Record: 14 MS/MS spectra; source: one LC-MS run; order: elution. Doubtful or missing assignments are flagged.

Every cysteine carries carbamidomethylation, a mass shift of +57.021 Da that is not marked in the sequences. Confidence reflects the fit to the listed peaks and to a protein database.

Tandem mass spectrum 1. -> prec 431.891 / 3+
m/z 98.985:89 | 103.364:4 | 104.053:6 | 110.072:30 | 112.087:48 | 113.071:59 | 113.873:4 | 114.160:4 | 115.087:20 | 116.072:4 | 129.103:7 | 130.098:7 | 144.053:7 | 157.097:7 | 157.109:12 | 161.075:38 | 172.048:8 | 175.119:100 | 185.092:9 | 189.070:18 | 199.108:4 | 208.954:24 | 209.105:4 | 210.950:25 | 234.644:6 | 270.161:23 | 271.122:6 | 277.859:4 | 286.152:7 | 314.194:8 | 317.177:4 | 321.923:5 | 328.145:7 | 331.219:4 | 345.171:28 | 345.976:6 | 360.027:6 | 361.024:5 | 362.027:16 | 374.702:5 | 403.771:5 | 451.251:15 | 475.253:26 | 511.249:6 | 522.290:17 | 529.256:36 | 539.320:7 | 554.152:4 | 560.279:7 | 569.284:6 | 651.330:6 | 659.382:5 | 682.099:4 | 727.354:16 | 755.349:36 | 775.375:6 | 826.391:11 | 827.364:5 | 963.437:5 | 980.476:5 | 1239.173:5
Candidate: GMRPSPEAHRR
Posterior probability: 0.99
Also possible: n/a
Theoretical neutral mass: 1292.6520 Da
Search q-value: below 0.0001
Protein match: Uncharacterized protein (LtaPh_2624200, A0A640KK23)
Organism: Leishmania tarentolae
Matched peaks:
- y1, 175.119
- imm. R-NH3, 112.087
- a2, 161.075
- b5, 529.256
- b7, 755.349
- imm. H, 110.072
- b3, 345.171
- y8 2+, 475.253
- y4 2+, 270.161
- b2, 189.070
- y4-NH3, 522.290
- a7, 727.354
- y3-NH3, 451.251
- y1-H2O, 157.109
- b8, 826.391
- int PS, 185.092
- y2-NH3, 314.194
- int PS-CO, 157.097
- y4, 539.320
- b3-NH3, 328.145
- b10 2+, 560.279
- b5-H2O, 511.249
- imm. M, 104.053
- y5-NH3, 651.330
- y3 2+, 234.644
- a3, 317.177
- y2, 331.219
- int AH, 209.105

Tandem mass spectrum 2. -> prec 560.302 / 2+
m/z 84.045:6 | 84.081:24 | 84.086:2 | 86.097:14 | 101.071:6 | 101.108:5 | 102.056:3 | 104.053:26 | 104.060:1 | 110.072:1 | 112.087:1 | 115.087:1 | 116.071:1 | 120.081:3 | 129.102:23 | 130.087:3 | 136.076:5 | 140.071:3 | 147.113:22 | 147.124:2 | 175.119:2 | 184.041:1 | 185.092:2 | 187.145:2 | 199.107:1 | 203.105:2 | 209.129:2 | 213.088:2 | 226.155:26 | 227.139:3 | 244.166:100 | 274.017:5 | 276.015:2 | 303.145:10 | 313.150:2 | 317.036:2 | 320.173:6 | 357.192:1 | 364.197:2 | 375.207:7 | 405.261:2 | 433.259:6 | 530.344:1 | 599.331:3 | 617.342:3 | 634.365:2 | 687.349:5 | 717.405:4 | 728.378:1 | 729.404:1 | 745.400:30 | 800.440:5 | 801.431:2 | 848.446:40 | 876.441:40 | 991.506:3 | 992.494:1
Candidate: YRIPSQMPK
Posterior probability: 0.99
Also possible: n/a
Theoretical neutral mass: 1118.5906 Da
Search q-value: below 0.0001
Protein match: Uncharacterized protein (LtaPh_3300100, A0A640KW45)
Organism: Leishmania tarentolae
Matched peaks:
- y2, 244.166
- a7, 848.446
- b7, 876.441
- b6, 745.400
- y2-H2O, 226.155
- imm. M, 104.053
- imm. K-NH3, 84.081
- y1-H2O, 129.102
- y1, 147.113
- imm. L/I, 86.097
- b2-NH3, 303.145
- y3, 375.207
- imm. Q-NH3, 84.045
- imm. Q, 101.071
- b2, 320.173
- b3, 433.259
- y6, 687.349
- imm. K, 101.108
- y7, 800.440
- imm. Y, 136.076
- a6, 717.405
- b5, 617.342
- y1-NH3, 130.087
- y2-NH3, 227.139
- b5-H2O, 599.331
- a3, 405.261
- int PSQ, 313.150
- int PS, 185.092
- b6-H2O 2+, 364.197
- b6-NH3, 728.378
- imm. R-NH3, 112.087

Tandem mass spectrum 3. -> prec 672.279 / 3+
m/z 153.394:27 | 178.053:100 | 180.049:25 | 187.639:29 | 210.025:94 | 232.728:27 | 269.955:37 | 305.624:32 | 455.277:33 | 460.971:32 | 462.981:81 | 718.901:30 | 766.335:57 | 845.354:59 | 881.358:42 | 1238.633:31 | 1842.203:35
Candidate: ARQVCDDMSADGATCAMR
Posterior probability: 0.60
Also possible: n/a
Matched peaks:
- b7, 845.354
- y7, 766.335
- y8, 881.358
- b4, 455.277

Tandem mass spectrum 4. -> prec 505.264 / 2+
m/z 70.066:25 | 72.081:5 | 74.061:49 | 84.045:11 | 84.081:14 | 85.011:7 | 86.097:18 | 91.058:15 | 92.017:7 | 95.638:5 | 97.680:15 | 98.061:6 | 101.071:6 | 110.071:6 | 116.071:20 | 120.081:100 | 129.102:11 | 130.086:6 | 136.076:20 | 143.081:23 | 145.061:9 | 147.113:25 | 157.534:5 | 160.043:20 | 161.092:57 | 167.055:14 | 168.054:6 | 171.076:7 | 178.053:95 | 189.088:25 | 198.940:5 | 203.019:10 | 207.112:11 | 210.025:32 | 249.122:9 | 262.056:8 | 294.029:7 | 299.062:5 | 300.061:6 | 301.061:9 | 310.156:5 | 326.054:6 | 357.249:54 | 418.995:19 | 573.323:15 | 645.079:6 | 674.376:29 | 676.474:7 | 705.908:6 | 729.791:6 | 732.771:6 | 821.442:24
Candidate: TSFTTDPLK
Posterior probability: 0.99
Also possible: n/a
Theoretical neutral mass: 1008.5128 Da
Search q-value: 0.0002
Protein match: Uncharacterized protein (LtaPh_0302100, A0A640K950)
Organism: Leishmania tarentolae
Matched peaks:
- imm. F, 120.081
- a2, 161.092
- y3, 357.249
- a1, 74.061
- y6, 674.376
- y1, 147.113
- b2, 189.088
- imm. P, 70.066
- y7, 821.442
- imm. L/I, 86.097
- y5, 573.323
- imm. K-NH3, 84.081
- y1-H2O, 129.102
- int FT, 249.122
- b2-H2O, 171.076
- y1-NH3, 130.086

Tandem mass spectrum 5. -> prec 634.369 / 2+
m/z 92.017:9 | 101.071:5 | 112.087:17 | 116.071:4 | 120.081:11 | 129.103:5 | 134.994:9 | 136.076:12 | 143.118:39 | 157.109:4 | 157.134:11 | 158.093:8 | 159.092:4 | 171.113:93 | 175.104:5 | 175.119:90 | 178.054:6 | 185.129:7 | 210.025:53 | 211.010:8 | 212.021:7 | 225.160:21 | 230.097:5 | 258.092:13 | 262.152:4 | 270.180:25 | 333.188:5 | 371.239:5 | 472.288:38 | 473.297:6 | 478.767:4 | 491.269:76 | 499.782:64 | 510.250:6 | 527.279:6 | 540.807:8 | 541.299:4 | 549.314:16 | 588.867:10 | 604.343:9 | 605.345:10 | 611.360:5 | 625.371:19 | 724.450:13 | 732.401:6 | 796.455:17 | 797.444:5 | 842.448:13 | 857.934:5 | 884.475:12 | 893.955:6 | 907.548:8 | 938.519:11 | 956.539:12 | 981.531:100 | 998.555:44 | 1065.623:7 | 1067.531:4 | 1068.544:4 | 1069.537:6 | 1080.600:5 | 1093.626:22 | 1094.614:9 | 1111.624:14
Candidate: GLVPCLRPLSR
Posterior probability: 0.99
Also possible: n/a
Theoretical neutral mass: 1266.7231 Da
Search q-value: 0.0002
Protein match: Uncharacterized protein (LtaPh_1311000, A0A640KBD2)
Organism: Leishmania tarentolae
Matched peaks:
- y8-NH3, 981.531
- b2, 171.113
- y1, 175.119
- y8-NH3 2+, 491.269
- y8 2+, 499.782
- y8, 998.555
- a2, 143.118
- y4, 472.288
- b3, 270.180
- b10, 1093.626
- prec-H2O 2+, 625.371
- b7, 796.455
- imm. R-NH3, 112.087
- y9 2+, 549.314
- y6-NH3, 724.450
- int PC, 258.092
- y7-NH3, 884.475
- y9-NH3 2+, 540.807
- y1-NH3, 158.093
- a10, 1065.623
- int PCLR, 527.279
- int PC-CO, 230.097
- y5-NH3, 611.360
- y6 2+, 371.239
- y9-NH3, 1080.600
- y2, 262.152
- y1-H2O, 157.109

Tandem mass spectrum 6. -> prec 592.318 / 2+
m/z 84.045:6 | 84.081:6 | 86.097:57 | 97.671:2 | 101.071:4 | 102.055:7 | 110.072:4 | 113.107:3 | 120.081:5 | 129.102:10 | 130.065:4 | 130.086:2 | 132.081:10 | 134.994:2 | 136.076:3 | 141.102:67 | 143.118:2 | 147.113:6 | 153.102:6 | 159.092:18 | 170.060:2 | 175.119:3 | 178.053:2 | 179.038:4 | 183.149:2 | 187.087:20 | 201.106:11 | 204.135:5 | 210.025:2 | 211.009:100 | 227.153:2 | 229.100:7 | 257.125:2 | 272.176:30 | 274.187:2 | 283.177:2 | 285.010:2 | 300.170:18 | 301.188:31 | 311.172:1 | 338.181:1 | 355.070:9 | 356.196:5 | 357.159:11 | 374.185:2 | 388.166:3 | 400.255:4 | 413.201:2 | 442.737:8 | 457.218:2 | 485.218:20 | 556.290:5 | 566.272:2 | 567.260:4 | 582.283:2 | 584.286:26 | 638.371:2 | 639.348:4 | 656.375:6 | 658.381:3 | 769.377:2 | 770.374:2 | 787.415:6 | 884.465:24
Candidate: LWPMQQVPGK
Posterior probability: 0.99
Also possible: n/a
Theoretical neutral mass: 1182.6219 Da
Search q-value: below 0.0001
Matched peaks:
- imm. L/I, 86.097
- y3, 301.188
- a2, 272.176
- int PMQQV, 584.286
- y8, 884.465
- int PMQQ, 485.218
- b2, 300.170
- imm. W, 159.092
- int PMQ, 357.159
- y1-H2O, 129.102
- y8 2+, 442.737
- imm. K-NH3, 84.081
- y7, 787.415
- y6, 656.375
- y1, 147.113
- imm. Q-NH3, 84.045
- int QQV, 356.196
- y2, 204.135
- imm. Q, 101.071
- y4, 400.255
- y6-NH3, 639.348
- int MQQ, 388.166
- y1-NH3, 130.086
- y3-H2O, 283.177

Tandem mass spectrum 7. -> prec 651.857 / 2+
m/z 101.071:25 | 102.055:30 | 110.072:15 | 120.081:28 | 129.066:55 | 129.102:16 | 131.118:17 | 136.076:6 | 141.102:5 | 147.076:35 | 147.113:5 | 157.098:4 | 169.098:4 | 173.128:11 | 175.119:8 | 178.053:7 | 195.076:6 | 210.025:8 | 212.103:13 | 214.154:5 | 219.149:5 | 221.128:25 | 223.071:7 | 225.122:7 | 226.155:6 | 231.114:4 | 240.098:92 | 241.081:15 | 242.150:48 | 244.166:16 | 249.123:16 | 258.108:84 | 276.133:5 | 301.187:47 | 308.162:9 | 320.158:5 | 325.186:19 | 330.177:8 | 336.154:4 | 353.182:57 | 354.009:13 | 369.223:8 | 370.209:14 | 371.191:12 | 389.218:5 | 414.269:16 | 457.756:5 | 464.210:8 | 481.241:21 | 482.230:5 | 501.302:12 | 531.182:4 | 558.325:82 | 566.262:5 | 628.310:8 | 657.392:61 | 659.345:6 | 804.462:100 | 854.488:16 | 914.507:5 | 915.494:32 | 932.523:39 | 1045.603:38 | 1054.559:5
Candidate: EQLQFVGSIGPK
Posterior probability: 0.99
Also possible: n/a
Theoretical neutral mass: 1301.6980 Da
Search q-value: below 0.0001
Protein match: Uncharacterized protein (LtaPh_0508800, A0A640K953)
Organism: Leishmania tarentolae
Matched peaks:
- y8, 804.462
- b2-H2O, 240.098
- b2, 258.108
- y6, 558.325
- y7, 657.392
- b3-H2O, 353.182
- int QL, 242.150
- y3, 301.187
- y9, 932.523
- y10, 1045.603
- y9-NH3, 915.494
- a1, 102.055
- imm. F, 120.081
- imm. Q, 101.071
- b4-H2O, 481.241
- y2, 244.166
- y1-H2O, 129.102
- y4, 414.269
- b2-NH3, 241.081
- int QLQ, 370.209
- b3, 371.191
- y5, 501.302
- b5-H2O, 628.310
- y2-H2O, 226.155
- y1, 147.113
- int QL-CO, 214.154
- y9-H2O 2+, 457.756
- int QF, 276.133
- y9-H2O, 914.507
- int LQF, 389.218
- int VG, 157.098

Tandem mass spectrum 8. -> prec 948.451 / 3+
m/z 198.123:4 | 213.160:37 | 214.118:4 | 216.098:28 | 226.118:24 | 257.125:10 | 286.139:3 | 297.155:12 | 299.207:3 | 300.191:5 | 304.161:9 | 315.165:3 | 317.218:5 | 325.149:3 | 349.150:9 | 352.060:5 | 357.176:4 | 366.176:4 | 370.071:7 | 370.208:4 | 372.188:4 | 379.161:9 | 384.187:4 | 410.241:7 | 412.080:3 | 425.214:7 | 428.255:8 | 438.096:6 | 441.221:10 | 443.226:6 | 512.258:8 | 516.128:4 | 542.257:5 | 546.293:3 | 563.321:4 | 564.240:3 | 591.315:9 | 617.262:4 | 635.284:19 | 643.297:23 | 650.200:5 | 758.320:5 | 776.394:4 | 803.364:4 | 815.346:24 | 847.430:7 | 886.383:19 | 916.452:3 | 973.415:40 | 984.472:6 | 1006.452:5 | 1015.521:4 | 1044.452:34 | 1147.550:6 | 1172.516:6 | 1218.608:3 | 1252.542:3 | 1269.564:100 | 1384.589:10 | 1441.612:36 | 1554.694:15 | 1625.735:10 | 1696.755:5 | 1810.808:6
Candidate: LVSQYGQASVNAALGDPQASAGDMAHER
Posterior probability: 0.99
Also possible: n/a
Theoretical neutral mass: 2842.3304 Da
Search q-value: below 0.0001
Protein match: Uncharacterized protein (LtaPh_2916800, A0A640KLS8)
Organism: Leishmania tarentolae
Matched peaks:
- y12, 1269.564
- y9, 973.415
- b2, 213.160
- y14, 1441.612
- y10, 1044.452
- int SQ, 216.098
- y7, 815.346
- int PQ, 226.118
- y5, 643.297
- y12 2+, 635.284
- y8, 886.383
- y15, 1554.694
- int PQA, 297.155
- y13, 1384.589
- y16, 1625.735
- int GQA, 257.125
- y3, 441.221
- int QYG, 349.150
- int SQY, 379.161
- y2, 304.161
- b5, 591.315
- b4, 428.255
- y4, 512.258
- b8, 847.430
- b4-H2O, 410.241
- y18, 1810.808
- y11, 1172.516
- b3, 300.191
- y6, 758.320
- y17, 1696.755
- b7, 776.394
- a5, 563.321
- int ASVN, 372.188
- int PQ-CO, 198.123
- int PQAS, 384.187
- b10-H2O, 1015.521
- int ALGD, 357.176
- int VN, 214.118
- int NAAL, 370.208
- int VSQ, 315.165
- b12, 1218.608
- int LGD, 286.139
- b9-H2O, 916.452
- y12-NH3, 1252.542

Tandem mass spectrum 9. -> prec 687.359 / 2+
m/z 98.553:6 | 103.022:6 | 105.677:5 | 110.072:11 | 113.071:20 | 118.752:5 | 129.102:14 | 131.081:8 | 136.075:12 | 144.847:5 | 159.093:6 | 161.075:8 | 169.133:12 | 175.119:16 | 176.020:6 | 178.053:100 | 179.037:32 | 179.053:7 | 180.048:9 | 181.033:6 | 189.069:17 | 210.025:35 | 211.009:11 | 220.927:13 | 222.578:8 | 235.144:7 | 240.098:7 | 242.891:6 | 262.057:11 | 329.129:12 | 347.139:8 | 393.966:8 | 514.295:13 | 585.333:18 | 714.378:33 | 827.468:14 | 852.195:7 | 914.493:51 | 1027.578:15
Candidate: GMGTLSIEAPLER
Posterior probability: 0.99
Also possible: n/a
Theoretical neutral mass: 1372.7021 Da
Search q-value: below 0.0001
Protein match: Uncharacterized protein (LtaPh_3315600, A0A640KQV2)
Organism: Leishmania tarentolae
Matched peaks:
- y8, 914.493
- y6, 714.378
- y5, 585.333
- b2, 189.069
- y1, 175.119
- y9, 1027.578
- y7, 827.468
- y4, 514.295
- b4-H2O, 329.129
- a2, 161.075
- b4, 347.139

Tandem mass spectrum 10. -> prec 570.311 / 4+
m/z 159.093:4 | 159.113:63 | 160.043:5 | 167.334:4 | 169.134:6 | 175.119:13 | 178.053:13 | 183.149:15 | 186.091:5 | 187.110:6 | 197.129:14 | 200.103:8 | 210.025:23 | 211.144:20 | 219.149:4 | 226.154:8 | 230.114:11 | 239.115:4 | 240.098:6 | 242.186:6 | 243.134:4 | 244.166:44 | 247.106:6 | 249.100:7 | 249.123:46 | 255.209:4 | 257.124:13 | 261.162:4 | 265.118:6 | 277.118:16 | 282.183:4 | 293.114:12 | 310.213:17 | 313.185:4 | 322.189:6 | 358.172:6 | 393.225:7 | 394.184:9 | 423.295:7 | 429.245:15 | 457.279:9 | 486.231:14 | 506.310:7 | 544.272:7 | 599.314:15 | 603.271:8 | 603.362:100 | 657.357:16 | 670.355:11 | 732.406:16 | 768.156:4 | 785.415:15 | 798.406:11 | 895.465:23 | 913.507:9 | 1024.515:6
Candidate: FEQQHPLLSTALKQLDGQPK
Posterior probability: 0.90
Also possible: n/a
Theoretical neutral mass: 2277.2117 Da
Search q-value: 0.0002
Protein match: Uncharacterized protein (LtaPh_2005600, A0A640KEI6)
Organism: Leishmania tarentolae
Matched peaks:
- a2, 249.123
- y2, 244.166
- b2, 277.118
- y6, 657.357
- y7, 785.415
- y4, 429.245
- int QQH, 394.184
- y8, 913.507
- y2-H2O, 226.154
- y5, 544.272

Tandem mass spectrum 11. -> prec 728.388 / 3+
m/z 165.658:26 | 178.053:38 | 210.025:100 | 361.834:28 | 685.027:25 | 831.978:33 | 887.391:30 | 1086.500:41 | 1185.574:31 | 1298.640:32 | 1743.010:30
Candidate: KIDTLNSLLVAQMHEDLSR
Posterior probability: 0.60
Also possible: n/a
Matched peaks:
- y9, 1086.500
- y11, 1298.640
- y10, 1185.574
- y7, 887.391

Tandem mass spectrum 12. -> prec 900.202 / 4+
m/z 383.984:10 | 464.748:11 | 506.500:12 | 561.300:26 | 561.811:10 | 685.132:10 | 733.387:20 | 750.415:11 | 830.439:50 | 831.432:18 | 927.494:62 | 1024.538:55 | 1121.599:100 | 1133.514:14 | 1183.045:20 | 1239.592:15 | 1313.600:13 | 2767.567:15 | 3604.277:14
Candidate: YATELCTVLPARGSNHMEYAVLPPPPGLEATSR
Posterior probability: 0.60
Also possible: n/a
Matched peaks:
- y11, 1121.599
- y9, 927.494
- y10, 1024.538
- y8, 830.439
- y11 2+, 561.300
- y7, 733.387

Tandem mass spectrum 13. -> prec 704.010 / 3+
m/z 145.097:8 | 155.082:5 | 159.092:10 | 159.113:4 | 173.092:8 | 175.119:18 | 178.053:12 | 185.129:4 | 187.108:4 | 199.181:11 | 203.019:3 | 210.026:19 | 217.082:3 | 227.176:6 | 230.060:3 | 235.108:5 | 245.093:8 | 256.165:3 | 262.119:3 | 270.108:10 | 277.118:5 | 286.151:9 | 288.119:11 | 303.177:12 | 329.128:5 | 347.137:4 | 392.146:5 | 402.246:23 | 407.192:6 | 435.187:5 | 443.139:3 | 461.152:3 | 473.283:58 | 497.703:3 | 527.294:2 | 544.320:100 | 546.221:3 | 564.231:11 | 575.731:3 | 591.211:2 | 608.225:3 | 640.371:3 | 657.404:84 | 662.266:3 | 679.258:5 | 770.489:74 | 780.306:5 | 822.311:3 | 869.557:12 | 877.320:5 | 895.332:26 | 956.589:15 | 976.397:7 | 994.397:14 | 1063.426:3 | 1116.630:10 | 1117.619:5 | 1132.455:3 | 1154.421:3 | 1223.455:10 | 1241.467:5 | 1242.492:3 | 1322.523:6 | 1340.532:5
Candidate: ATDFEDTDVCSVLLAAVQR
Posterior probability: 0.99
Also possible: n/a
Theoretical neutral mass: 2109.0048 Da
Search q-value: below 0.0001
Protein match: Uncharacterized protein (LtaPh_1504100, A0A640KC04)
Organism: Leishmania tarentolae
Matched peaks:
- y5, 544.320
- y6, 657.404
- y7, 770.489
- y4, 473.283
- b8, 895.332
- y3, 402.246
- y1, 175.119
- y9, 956.589
- b9, 994.397
- y2, 303.177
- y8, 869.557
- b3, 288.119
- int LL-CO, 199.181
- b5, 564.231
- b3-H2O, 270.108
- b11-H2O, 1223.455
- y2-NH3, 286.151
- a2, 145.097
- b2, 173.092
- b9-H2O, 976.397
- int LL, 227.176
- a4, 407.192
- b12-H2O, 1322.523
- b2-H2O, 155.082
- b8-H2O, 877.320
- int VCS-H2O, 329.128
- b6, 679.258
- b4, 435.187
- b12, 1340.532
- b11, 1241.467
- b7, 780.306
- int FE, 277.118
- int DFE, 392.146
- int SV-CO, 159.113
- int SV, 187.108
- int VCS, 347.137
- int LA, 185.129
- b5-H2O, 546.221
- int TD, 217.082
- b10, 1154.421
- int EDTD, 461.152
- int LAA, 256.165
- y5-NH3, 527.294

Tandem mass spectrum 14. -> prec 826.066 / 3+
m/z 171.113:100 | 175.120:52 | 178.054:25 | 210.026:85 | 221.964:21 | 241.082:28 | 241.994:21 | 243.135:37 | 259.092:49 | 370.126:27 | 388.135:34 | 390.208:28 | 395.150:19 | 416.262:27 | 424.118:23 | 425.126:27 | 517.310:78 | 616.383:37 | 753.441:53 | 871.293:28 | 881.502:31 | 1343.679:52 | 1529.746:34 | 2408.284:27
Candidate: AVEEELEFWGEEFQHVTQLR
Posterior probability: 0.90
Also possible: n/a
Theoretical neutral mass: 2475.1707 Da
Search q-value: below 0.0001
Protein match: Uncharacterized protein (LtaPh_2207100, A0A640KHK3)
Organism: Leishmania tarentolae
Matched peaks:
- b2, 171.113
- y4, 517.310
- y6, 753.441
- y1, 175.120
- y11, 1343.679
- int EE, 259.092
- int EL, 243.135
- y5, 616.383
- int EEE, 388.135
- y12, 1529.746
- y7, 881.502
- int LEF, 390.208
- int EE-H2O, 241.082
- int EEE-H2O, 370.126
- y3, 416.262

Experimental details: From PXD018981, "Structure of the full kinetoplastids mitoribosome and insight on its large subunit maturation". Species listed for the study: Leishmania tarentolae and Trypanosoma cruzi cruzi. Proteins were cut into peptides with trypsin. These spectra were measured on Q Exactive.